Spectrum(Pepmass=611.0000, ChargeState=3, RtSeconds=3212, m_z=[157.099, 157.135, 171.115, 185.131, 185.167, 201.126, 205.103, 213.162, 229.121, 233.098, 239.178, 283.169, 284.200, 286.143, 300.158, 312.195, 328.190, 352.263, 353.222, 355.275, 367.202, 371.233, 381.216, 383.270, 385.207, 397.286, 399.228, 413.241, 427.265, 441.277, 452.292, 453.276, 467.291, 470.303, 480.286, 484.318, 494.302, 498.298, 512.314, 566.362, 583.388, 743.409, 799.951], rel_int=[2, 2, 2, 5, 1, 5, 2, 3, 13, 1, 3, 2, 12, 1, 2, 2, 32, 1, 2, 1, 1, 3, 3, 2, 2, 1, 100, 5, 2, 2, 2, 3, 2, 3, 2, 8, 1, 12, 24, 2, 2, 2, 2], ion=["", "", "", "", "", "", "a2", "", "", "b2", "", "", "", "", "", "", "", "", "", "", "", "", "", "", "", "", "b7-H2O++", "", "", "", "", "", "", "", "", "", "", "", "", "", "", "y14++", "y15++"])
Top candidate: TMIALREPSLGPVMGMK, probability 0.60
Observed mass: 1829.978 Da

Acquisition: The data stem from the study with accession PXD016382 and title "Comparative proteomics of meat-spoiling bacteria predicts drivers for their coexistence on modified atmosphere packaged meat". Recorded for this sample: material: bacterial cells; medium: meat simulation medium; time: exponential growth phase. Digestion of the proteins employed trypsin. Fragment spectra were generated by HCD and measured on Q Exactive HF-X.